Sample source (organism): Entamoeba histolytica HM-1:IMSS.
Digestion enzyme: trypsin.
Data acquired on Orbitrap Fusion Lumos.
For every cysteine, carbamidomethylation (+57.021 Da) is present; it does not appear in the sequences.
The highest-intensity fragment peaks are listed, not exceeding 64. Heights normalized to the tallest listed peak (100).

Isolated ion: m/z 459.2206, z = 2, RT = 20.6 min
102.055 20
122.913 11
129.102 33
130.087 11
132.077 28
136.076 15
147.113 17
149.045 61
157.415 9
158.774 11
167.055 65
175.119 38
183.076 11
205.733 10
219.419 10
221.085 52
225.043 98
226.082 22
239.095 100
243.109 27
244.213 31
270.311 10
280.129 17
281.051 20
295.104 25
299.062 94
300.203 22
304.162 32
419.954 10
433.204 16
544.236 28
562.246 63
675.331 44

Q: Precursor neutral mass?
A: 916.427 Da, the result of (m/z minus 1.00728) times 2.

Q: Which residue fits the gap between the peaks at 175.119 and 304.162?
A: Observed difference: 129.043. Matching residue: glutamate (E). Residue mass: 129.043.

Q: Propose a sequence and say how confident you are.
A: NQIEEER - firm, 99%

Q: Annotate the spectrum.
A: 102.055 imm(E), 175.119 y1, 226.082 b2-NH3, 243.109 b2, 304.162 y2, 433.204 y3, 544.236 y4-H2O, 562.246 y4, 675.331 y5

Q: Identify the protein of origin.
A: Viral A-type inclusion protein repeat, putative (EHI_093850, C4LYH6), residues 842 to 848.

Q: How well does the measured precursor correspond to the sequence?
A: Since the calculated m/z is 459.2198, the error works out to +1.8 ppm.

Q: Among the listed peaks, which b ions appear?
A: b2.

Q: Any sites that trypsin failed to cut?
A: None were missed.